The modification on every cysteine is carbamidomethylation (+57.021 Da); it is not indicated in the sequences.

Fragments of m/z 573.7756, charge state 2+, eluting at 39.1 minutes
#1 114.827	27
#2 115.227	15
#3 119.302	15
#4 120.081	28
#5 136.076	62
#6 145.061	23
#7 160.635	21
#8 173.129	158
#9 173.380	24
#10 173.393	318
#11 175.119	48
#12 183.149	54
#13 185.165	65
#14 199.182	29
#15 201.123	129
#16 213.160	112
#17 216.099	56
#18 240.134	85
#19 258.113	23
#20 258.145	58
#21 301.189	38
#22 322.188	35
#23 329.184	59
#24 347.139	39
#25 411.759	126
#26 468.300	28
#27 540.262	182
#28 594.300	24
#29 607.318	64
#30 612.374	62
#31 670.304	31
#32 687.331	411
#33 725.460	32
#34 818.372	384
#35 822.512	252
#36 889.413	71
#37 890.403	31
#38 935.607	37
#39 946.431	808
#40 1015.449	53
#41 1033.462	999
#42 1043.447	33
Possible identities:
  ISGAMFSMFR, near certain
Modifications: none
Elemental formula: C51H79N13O13S2
Intensity explained: 72%
Protein's organism: Ferrimicrobium acidiphilum
Order not shown by the fragments: S7-M8
Matched peaks:
y1: 175.119
y2: 322.188
y4: 540.262
y5: 687.331
y6: 818.372
y7: 889.413
y8: 946.431
y9: 1033.462
b2: 201.123
b3: 258.145
b4: 329.184
y5-17: 670.304
y9-18: 1015.449
b3-18: 240.134
a2: 173.129
a4: 301.189
int(SG): 145.061
int(SGA): 216.099
int(SGAM): 347.139
F immonium: 120.081

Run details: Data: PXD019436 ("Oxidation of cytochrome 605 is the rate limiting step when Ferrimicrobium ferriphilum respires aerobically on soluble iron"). The biological material was derived from Ferrimicrobium acidiphilum DSM 19497. Conditions of this sample: run type: fraction series; strain: DSM 19497; material: cells; fraction: basic reverse phase fraction 05. Proteins were cut into peptides with trypsin. Spectra were recorded on Orbitrap Fusion using HCD fragmentation.